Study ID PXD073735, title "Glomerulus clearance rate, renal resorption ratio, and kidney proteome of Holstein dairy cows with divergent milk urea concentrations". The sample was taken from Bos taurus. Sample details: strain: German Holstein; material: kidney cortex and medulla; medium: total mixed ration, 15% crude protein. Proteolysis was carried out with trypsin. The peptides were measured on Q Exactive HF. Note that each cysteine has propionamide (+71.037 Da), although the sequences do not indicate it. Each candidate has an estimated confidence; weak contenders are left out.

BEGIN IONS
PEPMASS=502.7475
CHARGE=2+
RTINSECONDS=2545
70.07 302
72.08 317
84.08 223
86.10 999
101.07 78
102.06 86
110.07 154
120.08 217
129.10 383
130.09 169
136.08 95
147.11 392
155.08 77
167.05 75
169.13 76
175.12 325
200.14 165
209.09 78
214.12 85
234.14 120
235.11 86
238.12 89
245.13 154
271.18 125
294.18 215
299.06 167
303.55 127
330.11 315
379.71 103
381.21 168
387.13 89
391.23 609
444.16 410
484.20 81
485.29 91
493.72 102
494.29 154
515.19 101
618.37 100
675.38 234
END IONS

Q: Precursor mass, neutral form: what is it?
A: It is 1003.480 Da, since (m/z − 1.00728) × 2 gives that value.

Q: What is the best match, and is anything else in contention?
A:
* [Gln->pyro-Glu]-QAM[Oxidation]GGAVPFK - very strong, 99%

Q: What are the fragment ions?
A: y1 +K = 147.11, y2 +F = 294.18, y3 +P = 391.23, y6 +GAV = 618.37, y7 +G = 675.38, b3 +[Gln->pyro-Glu]-QAM[Oxidation] = 330.11, b4 +G = 387.13, b5 +G = 444.16, b6 +A = 515.19, y1-18 = 129.10, y1-17 = 130.09, a2 = 155.08, int PF = 245.13, imm(P) = 70.07, imm(V) = 72.08, imm(K-17) = 84.08, imm(Q) = 101.07, imm(F) = 120.08

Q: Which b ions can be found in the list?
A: b3, b4, b5 and b6.

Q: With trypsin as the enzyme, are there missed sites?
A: None.